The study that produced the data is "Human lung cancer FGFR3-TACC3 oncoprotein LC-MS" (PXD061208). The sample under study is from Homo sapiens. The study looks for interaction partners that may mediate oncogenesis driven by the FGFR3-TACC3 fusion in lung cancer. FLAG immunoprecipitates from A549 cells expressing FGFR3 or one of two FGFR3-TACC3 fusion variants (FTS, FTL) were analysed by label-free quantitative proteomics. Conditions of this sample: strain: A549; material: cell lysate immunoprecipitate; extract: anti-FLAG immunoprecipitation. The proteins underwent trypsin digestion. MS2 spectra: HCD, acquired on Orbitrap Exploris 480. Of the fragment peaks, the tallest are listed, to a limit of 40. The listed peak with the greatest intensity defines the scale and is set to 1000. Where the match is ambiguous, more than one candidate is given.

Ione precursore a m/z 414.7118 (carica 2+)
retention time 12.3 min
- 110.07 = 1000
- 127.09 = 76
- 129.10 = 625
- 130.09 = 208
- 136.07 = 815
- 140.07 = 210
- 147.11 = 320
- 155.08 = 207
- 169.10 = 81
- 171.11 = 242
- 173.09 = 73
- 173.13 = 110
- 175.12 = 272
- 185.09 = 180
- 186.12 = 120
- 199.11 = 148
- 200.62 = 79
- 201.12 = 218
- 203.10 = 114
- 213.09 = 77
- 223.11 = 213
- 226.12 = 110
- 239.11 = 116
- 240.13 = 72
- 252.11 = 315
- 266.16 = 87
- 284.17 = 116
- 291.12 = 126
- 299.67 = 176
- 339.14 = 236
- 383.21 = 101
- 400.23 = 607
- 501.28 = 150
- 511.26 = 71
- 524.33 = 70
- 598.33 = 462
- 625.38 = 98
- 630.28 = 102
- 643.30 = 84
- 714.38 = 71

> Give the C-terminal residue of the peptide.
R, that is, arginine.

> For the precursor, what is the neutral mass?
827.409 Da, the result of (m/z minus 1.00728) times 2.

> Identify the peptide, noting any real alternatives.
1) ETPTPQR (prob. 95%)

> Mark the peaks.
175.12 is y_1, 203.10 is a_2, 213.09 is b_2-18, 299.67 is y_5^2, 400.23 is y_3, 501.28 is y_4, 598.33 is y_5

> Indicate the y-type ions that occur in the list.
y1, y3, y4 and y5.